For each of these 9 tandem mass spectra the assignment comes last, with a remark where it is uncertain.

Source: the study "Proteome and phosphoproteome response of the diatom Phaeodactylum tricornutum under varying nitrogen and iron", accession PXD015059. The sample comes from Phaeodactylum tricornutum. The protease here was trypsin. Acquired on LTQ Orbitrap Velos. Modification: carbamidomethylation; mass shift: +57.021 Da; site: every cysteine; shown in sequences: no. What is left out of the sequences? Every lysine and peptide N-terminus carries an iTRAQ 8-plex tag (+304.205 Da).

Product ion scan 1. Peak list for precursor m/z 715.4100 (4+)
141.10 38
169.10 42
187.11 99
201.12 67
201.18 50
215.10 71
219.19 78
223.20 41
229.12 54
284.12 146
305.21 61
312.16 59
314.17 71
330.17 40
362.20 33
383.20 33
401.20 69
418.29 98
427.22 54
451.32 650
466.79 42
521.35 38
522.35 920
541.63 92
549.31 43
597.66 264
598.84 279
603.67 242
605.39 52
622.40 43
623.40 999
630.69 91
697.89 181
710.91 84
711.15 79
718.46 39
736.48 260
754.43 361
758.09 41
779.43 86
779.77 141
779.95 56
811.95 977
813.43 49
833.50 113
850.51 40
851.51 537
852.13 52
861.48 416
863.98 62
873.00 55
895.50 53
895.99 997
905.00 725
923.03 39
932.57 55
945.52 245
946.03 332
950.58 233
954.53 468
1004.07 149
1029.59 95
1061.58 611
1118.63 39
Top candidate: ITGM[Oxidation]AFRVPTIDVSVVDLTAK at M+1 99%
Explained intensity: 83%
Bonds covered: 14 of 20
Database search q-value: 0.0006
Explained peaks: 623.40 is y3; 895.99 is b14-H2O++; 811.95 is b12++; 522.35 is y2; 905.00 is b14++; 451.32 is y1; 1061.58 is b17++; 851.51 is y5; 954.53 is b15++; 861.48 is b13++; 754.43 is b11++; 946.03 is b15-H2O++ iso1; 598.84 is b8++; 736.48 is y4; 945.52 is b15-H2O++; 950.58 is y6; 697.89 is b10++; 1004.07 is b16++; 833.50 is y5-H2O; 187.11 is internal-VS; 418.29 is b1; 710.91 is parent-NH3++++; 215.10 is internal-DV; 314.17 is internal-VVD; 401.20 is internal-DVSV; 201.12 is internal-ID-CO; 305.21 is whole tag; 312.16 is internal-TID-H2O; 932.57 is y6-H2O; 229.12 is internal-ID; 427.22 is internal-PTID; 605.39 is y3-H2O; 549.31 is b7++; 466.79 is y6-H2O++; 169.10 is internal-VS-H2O; 330.17 is internal-TID

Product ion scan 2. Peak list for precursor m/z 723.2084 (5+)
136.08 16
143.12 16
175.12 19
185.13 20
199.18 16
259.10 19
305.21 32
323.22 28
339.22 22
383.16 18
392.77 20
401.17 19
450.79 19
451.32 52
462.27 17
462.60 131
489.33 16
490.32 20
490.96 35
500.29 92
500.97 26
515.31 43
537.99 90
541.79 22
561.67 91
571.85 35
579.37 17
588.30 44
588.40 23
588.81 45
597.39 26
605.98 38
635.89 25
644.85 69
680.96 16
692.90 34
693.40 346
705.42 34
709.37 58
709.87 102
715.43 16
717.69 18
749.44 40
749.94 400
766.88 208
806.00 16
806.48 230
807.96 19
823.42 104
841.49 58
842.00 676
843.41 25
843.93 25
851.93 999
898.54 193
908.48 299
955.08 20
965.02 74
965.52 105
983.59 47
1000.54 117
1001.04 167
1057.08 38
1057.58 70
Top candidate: YKELQDIIAILGIDELSEEDRLTVAR at M+1 99%
Explained intensity: 81%
Bonds covered: 16 of 25
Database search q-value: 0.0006
Explained peaks: 851.93 is y15++; 842.00 is b9++; 749.94 is b7++; 693.40 is b6++; 908.48 is y16++; 806.48 is b8++; 766.88 is y13++; 898.54 is b10++; 1001.04 is y18++ iso1; 1000.54 is y18++; 965.52 is y17++ iso1; 823.42 is y14++; 709.87 is y12++ iso1; 965.02 is y17++; 1057.58 is y19++ iso1; 644.85 is y11++; 709.37 is y12++; 983.59 is b12++; 588.81 is y10++ iso1; 588.30 is y10++; 515.31 is b3++; 1057.08 is y19++; 605.98 is y16+++; 571.85 is b4++; 305.21 is whole tag; 635.89 is b5++; 843.41 is y15-NH3++; 955.08 is b11++; 185.13 is internal-IA; 175.12 is y1; 450.79 is b2++; 136.08 is immonium Y

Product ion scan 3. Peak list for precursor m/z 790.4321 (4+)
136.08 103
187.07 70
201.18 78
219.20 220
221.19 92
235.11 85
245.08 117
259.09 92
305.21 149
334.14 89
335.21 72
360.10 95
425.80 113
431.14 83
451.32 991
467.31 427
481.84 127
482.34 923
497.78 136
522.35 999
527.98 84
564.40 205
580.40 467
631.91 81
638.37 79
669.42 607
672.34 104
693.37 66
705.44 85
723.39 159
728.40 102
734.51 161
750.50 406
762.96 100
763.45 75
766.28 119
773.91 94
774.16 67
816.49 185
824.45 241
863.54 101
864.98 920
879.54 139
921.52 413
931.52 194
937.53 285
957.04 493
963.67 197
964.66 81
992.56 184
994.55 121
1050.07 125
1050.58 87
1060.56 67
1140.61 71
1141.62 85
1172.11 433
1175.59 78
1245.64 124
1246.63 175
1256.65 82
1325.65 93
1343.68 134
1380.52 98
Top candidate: KLLPW[Oxidation]FDGM[Oxidation]LAADEDFFAK 55% / KLLP[Oxidation]WFDGM[Oxidation]LAADEDFFAK 20%
Explained peaks for the first candidate: 522.35 is y2; 451.32 is y1; 482.34 is b3++; 864.98 is b9++; 669.42 is y3; 957.04 is b11++; 1172.11 is b15++; 921.52 is b10++; 963.67 is b3; 931.52 is y5; 816.49 is y4; 992.56 is b12++; 1246.63 is y8; 305.21 is whole tag; 1050.07 is b13++; 1245.64 is b16++; 766.28 is internal-PW[Oxidation]FDGM[Oxidation]; 245.08 is internal-DE; 425.80 is b2++; 360.10 is internal-DED; 705.44 is b6++; 431.14 is internal-ADED; 1175.59 is y7; 335.21 is y3++; 187.07 is internal-AD; 1060.56 is y6

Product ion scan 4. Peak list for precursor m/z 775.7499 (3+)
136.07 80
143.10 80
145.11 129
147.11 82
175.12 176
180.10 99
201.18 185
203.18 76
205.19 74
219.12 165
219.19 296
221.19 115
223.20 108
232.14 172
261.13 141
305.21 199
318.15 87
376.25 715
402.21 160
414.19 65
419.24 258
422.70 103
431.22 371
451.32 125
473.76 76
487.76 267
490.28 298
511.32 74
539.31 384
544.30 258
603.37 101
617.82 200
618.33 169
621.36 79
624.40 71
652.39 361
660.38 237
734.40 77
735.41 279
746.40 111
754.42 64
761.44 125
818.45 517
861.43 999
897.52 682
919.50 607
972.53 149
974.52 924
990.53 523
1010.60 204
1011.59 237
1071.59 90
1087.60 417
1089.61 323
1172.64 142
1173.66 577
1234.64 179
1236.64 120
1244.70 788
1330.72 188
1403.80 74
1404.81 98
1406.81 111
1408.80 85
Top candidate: ANQQDIIM[Oxidation]VATGTGIAPFR at M+2 99%
Explained intensity: 48%
Bonds covered: 15 of 18
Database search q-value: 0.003
Explained peaks: 861.43 is b5; 974.52 is b6; 376.25 is b1; 919.50 is y9; 990.53 is y10; 818.45 is y8; 1087.60 is b7; 1089.61 is y11; 490.28 is y4; 419.24 is y3; 660.38 is y6; 1234.64 is b8; 175.12 is y1; 402.21 is y3-NH3; 972.53 is y10-H2O; 1172.64 is y12-CH4SO; 261.13 is internal-IM[Oxidation]; 761.44 is y7; 1236.64 is y12; 746.40 is b4; 603.37 is y5; 1071.59 is y11-H2O; 318.15 is internal-M[Oxidation]VA

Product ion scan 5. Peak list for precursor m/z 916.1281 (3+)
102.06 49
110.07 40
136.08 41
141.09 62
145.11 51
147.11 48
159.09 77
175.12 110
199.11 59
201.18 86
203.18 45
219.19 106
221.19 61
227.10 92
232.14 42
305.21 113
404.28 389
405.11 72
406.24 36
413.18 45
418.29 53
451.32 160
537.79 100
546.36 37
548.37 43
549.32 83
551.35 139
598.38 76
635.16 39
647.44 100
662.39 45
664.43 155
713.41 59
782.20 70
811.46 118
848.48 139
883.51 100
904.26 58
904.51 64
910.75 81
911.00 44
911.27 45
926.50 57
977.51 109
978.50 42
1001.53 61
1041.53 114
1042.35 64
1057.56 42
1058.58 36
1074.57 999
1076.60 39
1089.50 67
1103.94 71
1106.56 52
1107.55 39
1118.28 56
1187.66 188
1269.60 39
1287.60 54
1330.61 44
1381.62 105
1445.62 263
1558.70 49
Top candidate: VFIM[Oxidation]DN[Deamidated]CEDILPEWLQFVR at M+1 90%
Explained intensity: 62%
Bonds covered: 15 of 18
Explained peaks: 1074.57 is y8; 404.28 is b1; 1445.62 is b9; 1187.66 is y9; 664.43 is b3; 848.48 is y6; 551.35 is b2; 811.46 is b4; 1041.53 is b6; 175.12 is y1; 977.51 is y7; 1381.62 is b9-CH4SO; 537.79 is y8++; 227.10 is internal-PE; 549.32 is y4; 159.09 is immonium W; 405.11 is internal-N[Deamidated]CE; 1089.50 is y17-NH3++; 199.11 is internal-PE-CO; 926.50 is b5; 102.06 is immonium E; 1558.70 is b10; 413.18 is internal-PEW; 662.39 is y5; 1330.61 is b8; 1057.56 is y8-NH3

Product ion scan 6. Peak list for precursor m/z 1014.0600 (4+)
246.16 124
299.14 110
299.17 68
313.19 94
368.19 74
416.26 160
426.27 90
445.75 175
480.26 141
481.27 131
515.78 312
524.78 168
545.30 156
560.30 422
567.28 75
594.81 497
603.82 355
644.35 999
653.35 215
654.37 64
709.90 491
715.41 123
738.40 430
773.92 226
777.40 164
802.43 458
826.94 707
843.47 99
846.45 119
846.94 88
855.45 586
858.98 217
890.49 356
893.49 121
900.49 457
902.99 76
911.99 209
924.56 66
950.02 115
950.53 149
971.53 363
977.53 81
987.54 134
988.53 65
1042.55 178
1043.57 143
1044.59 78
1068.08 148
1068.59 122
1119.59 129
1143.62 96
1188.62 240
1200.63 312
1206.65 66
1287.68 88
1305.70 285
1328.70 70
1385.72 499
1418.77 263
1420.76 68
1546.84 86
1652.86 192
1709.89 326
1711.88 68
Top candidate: M[Oxidation]DPIISAASVIGAGLSIGLAAIGPGIGQGTAAGQAVEGIAR at M+2 90%
Explained intensity: 51%
Bonds covered: 25 of 40
Explained peaks: 826.94 is y18++; 855.45 is y19++; 1385.72 is y15; 900.49 is y9; 971.53 is y10; 890.49 is b5; 1709.89 is y19; 1200.63 is y13; 1305.70 is b10; 1418.77 is b11; 1188.62 is b9-H2O; 911.99 is y20++; 1652.86 is y18; 1042.55 is y11; 777.40 is b4; 416.26 is y4; 545.30 is y5; 1068.08 is y24++; 1119.59 is b8; 246.16 is y2; 715.41 is y7; 846.45 is y19-H2O++; 843.47 is y8; 1143.62 is y12; 313.19 is internal-GLAA; 846.94 is y19-NH3++; 1287.68 is b10-H2O; 1546.84 is b13; 977.53 is b6; 902.99 is y20-H2O++; 567.28 is b2; 1328.70 is y14; 1206.65 is b9

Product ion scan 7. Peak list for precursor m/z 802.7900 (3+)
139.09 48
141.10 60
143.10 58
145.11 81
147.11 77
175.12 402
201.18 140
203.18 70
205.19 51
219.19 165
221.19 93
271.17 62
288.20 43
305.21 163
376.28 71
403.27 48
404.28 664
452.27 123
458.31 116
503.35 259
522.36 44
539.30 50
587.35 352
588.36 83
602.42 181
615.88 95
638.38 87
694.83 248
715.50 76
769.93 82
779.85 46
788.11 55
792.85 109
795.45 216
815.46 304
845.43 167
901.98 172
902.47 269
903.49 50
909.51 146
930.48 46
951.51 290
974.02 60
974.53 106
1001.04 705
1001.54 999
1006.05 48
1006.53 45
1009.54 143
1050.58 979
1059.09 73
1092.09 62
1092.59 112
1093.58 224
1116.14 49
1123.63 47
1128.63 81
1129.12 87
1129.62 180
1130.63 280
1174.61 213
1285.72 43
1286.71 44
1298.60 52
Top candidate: VVVIGSTNRPFDLDEAVLR at M+2 99%
Explained intensity: 68%
Bonds covered: 12 of 18
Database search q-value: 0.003
Explained peaks: 1001.54 is y18++ iso1; 1050.58 is b17-NH3++; 1001.04 is y18++; 404.28 is b1; 175.12 is y1; 587.35 is y5; 815.46 is y7; 951.51 is y17++; 902.47 is y16++ iso1; 503.35 is b2; 795.45 is b12++; 1174.61 is y10; 602.42 is b3; 901.98 is y16++; 845.43 is y15++; 909.51 is b14++; 1009.54 is b16++; 458.31 is y4; 974.53 is b15++ iso1; 615.88 is b9++; 715.50 is b4; 1059.09 is b17++; 376.28 is a1; 271.17 is y2-NH3; 974.02 is b15++; 930.48 is y8; 288.20 is y2

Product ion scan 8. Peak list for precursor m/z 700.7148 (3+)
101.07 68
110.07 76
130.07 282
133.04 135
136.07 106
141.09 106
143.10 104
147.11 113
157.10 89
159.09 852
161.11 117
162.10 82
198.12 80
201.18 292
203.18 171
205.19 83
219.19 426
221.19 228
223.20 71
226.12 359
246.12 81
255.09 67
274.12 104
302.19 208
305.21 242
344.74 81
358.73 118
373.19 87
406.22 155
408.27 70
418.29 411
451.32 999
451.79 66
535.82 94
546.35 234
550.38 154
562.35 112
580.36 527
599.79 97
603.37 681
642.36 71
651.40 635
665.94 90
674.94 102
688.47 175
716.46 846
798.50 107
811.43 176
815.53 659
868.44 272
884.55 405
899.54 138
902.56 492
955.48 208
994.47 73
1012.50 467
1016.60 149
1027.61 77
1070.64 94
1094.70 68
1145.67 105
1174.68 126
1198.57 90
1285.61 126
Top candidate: LQGIVSWGSGCAQ[Deamidated]K 99%
Precursor error: -3.3 ppm
Explained intensity: 67%
Bonds covered: 13 of 13
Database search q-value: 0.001
Explained peaks: 451.32 is y1; 159.09 is immonium W; 716.46 is b4; 603.37 is b3; 815.53 is b5; 651.40 is y3; 580.36 is y2; 902.56 is b6; 1012.50 is y7; 418.29 is b1; 884.55 is b6-H2O; 868.44 is y5; 305.21 is whole tag; 546.35 is b2; 955.48 is y6; 811.43 is y4; 688.47 is a4; 406.22 is y4++; 133.04 is immonium C(cam); 1285.61 is y9; 562.35 is y2-H2O; 798.50 is b5-NH3; 274.12 is internal-SW; 599.79 is y8++; 1070.64 is b7-H2O; 1198.57 is y8; 373.19 is internal-VSW; 246.12 is internal-SW-CO; 101.07 is immonium Q

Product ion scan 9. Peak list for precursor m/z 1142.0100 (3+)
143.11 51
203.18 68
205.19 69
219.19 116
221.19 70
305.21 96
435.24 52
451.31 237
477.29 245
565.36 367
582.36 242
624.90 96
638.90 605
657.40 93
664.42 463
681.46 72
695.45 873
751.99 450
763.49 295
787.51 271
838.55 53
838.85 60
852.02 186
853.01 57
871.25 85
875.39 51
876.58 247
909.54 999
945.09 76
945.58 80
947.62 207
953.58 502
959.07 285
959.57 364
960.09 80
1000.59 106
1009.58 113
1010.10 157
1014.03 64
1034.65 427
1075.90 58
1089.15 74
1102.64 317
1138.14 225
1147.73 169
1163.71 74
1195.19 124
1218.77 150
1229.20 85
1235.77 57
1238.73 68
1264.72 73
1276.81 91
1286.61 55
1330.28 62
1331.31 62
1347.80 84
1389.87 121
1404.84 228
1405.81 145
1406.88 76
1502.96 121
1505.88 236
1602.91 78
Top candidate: TKDPLLIIAEDVTGEALSALVVNK at M+2 99%
Explained intensity: 81%
Bonds covered: 21 of 23
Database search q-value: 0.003
Explained peaks: 909.54 is b11++; 695.45 is b7++; 638.90 is b6++; 953.58 is b3; 664.42 is y3; 751.99 is b8++; 1034.65 is y7; 565.36 is y2; 959.57 is b12++ iso1; 1102.64 is b15++; 763.49 is y4; 959.07 is b12++; 787.51 is b9++; 876.58 is y5; 477.29 is b3++; 582.36 is b5++; 451.31 is y1; 1505.88 is y12; 1404.84 is y11; 1138.14 is b16++; 947.62 is y6; 852.02 is b10++; 1147.73 is y8; 1218.77 is y9; 1389.87 is b7; 1502.96 is b8; 1009.58 is b13++; 1000.59 is b13-H2O++; 1276.81 is b6; 1229.20 is b18-H2O++; 1347.80 is y10; 1163.71 is b5; 1264.72 is b19-H2O++; 1330.28 is b20++; 838.55 is b2